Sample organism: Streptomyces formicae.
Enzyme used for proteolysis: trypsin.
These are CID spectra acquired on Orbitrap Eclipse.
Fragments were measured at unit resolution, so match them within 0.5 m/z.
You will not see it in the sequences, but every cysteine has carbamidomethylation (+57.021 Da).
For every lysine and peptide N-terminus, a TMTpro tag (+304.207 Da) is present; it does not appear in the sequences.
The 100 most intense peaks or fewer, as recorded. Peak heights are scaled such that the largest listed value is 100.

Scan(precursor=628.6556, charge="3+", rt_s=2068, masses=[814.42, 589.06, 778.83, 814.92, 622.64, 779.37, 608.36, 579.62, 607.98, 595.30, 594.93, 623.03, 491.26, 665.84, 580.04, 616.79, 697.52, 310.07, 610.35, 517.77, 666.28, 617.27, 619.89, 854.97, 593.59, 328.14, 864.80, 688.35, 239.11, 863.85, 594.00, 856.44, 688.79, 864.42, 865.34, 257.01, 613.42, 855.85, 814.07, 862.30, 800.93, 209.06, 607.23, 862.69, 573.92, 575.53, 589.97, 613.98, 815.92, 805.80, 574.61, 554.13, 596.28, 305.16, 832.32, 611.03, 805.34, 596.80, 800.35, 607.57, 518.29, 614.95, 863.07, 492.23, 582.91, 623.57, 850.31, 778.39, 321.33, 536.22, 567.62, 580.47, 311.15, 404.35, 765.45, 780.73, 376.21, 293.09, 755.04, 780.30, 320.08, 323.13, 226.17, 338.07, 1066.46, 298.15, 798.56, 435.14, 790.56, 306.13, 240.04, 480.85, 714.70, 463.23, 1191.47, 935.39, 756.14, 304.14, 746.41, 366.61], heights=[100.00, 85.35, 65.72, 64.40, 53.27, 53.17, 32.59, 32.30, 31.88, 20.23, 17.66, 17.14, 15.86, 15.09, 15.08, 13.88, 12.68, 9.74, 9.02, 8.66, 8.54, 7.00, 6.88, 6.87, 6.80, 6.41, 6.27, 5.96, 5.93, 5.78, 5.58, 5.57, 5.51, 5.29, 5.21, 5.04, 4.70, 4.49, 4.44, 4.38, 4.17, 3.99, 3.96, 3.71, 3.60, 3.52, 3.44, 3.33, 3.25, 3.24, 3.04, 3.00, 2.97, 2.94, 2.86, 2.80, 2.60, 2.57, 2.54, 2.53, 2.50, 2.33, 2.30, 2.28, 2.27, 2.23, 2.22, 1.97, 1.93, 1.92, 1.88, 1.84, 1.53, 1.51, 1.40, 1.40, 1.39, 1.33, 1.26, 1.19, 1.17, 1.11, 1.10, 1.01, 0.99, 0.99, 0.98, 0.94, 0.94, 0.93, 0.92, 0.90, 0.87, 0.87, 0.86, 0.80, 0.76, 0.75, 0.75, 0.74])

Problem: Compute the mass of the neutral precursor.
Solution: The calculation (m/z − 1.00728) × 3 returns 1882.945 Da.

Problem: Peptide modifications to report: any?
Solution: No, nothing to report.

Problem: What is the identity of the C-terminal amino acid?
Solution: T, that is, threonine.

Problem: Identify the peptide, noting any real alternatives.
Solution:
1) ADTTGGARPQAPEAHT	0.99

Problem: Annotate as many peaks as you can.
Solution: y2 +HT = 257.01, y3 +A = 328.14, y5 +PE = 554.13, y8 +PQA = 850.31, y14^2+ = 697.52, b2 +AD = 491.26, b8^2+ = 517.77, b11^2+ +PQA = 665.84, b13^2+ +PE = 778.83, b14^2+ +A = 814.42, b15^3+ +H = 589.06, y2-18 = 239.11, y3-18 = 310.07, y6-18 = 607.23, p-18^3+ = 622.64, b2 isotope = 492.23

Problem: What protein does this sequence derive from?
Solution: Methylated-DNA-[protein]-cysteine S-methyltransferase DNA binding domain-containing protein (KY5_5301, A0A291QF29), residues 181 to 196.

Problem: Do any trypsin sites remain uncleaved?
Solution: Zero missed sites.

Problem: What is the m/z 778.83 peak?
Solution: m/z 778.83 = b13^2+; the first 13 residues (ADTTGGARPQAPE), charge 2+.

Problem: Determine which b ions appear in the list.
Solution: b2, b8, b11, b13, b14 and b15.